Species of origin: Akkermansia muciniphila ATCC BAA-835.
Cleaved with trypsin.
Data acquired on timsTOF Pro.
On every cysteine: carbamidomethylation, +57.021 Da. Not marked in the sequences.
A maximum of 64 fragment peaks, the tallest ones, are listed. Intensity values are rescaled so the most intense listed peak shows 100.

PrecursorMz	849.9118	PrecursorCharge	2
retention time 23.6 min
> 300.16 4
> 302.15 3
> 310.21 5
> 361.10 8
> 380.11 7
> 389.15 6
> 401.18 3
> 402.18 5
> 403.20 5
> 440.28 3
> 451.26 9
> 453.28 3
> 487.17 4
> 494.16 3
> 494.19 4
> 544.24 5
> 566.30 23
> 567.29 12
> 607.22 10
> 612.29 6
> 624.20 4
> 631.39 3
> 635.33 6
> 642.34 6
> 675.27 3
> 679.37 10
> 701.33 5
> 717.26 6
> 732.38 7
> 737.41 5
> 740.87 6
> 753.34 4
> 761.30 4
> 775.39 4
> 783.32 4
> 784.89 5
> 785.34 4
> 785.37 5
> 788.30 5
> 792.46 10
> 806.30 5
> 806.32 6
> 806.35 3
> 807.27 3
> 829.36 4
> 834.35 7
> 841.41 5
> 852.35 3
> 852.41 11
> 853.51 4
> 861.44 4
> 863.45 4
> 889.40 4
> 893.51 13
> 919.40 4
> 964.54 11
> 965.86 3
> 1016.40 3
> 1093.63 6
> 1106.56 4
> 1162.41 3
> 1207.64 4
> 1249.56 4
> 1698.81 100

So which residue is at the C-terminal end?
The residue is arginine (R).

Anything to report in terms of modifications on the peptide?
No, none to report.

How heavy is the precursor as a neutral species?
1697.809 Da, i.e. (m/z − 1.00728) × 2.

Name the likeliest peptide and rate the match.
MSCLDQATLLDYLR (very high, 99%)

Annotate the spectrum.
361.10 = b3-H2O | 389.15 = int(CLD) | 451.26 = y3 | 566.30 = y4 | 607.22 = b5 | 679.37 = y5 | 717.26 = b6-H2O | 740.87 = y12^2 | 775.39 = y13-H2O^2 | 788.30 = b7-H2O | 792.46 = y6 | 806.32 = b7 | 841.41 = p-NH3^2 | 893.51 = y7 | 964.54 = y8 | 1207.64 = y10 | 1698.81 = p

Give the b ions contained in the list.
b5 and b7.

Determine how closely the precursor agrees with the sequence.
Calculated m/z 849.9131 implies an error of -1.5 ppm.

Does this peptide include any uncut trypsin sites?
No missed sites.